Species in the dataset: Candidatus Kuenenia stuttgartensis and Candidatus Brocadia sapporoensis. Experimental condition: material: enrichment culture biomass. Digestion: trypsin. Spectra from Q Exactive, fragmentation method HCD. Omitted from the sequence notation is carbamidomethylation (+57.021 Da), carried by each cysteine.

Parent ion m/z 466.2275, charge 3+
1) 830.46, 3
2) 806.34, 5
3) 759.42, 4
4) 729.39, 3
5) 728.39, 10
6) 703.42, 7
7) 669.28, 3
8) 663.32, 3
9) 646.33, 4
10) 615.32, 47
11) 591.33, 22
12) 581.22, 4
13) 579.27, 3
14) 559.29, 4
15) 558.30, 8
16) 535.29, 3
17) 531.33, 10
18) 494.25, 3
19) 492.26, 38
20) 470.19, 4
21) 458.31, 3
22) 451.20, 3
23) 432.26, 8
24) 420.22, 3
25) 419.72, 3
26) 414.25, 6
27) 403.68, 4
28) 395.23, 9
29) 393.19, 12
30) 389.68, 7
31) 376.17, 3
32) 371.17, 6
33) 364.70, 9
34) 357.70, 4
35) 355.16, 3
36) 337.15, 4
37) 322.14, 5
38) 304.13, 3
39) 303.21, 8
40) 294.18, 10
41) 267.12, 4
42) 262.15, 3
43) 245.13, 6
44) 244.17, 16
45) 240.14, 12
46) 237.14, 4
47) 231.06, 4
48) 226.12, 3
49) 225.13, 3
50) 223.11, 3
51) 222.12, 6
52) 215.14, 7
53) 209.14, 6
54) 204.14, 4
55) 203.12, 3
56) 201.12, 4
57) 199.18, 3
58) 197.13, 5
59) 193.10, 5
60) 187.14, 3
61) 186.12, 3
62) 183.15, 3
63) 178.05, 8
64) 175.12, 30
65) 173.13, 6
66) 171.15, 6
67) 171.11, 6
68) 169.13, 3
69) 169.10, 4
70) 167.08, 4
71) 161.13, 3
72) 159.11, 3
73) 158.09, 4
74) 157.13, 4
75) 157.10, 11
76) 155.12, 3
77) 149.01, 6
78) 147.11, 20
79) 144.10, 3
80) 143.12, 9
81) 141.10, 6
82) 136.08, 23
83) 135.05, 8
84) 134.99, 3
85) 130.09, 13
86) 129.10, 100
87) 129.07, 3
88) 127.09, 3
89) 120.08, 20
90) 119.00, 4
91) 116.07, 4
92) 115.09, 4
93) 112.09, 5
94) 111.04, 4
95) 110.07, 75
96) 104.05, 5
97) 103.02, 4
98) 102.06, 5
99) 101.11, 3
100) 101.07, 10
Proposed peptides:
1. (-17.03)-QKDDAQHVVMSR - confident
Mods: cyclisation to pyroglutamate on the N-terminus; Chemical formula: C57H93N19O20S; Monoisotopic mass: 1395.6565 Da; Matched intensity: 34%; Bonds covered: 9 of 11; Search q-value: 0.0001; Source protein: Ammonium transport protein amtB (amtB/amt1, Q1PV65); Position in protein: 127-138; Precursor neutral mass: 1395.661 Da; Order not shown by the fragments: Q1-K2, A5-Q6
Peak assignments:
175.12 → y1+
262.15 → y2+
393.19 → y3+
492.26 → y4+
591.33 → y5+
728.39 → y6+
364.70 → y6++
579.27 → y10++
240.14 → b2+
355.16 → b3+
470.19 → b4+
669.28 → b6+
806.34 → b7+
403.68 → b7++
158.09 → y1-NH3+
245.13 → y2-NH3+
376.17 → y3-NH3+
419.72 → y7-H2O++
420.22 → y7-NH3++
222.12 → b2-H2O+
223.11 → b2-NH3+
337.15 → b3-H2O+
101.07 → Q immonium
101.11 → K immonium
104.05 → M immonium
110.07 → H immonium
112.09 → R-NH3 immonium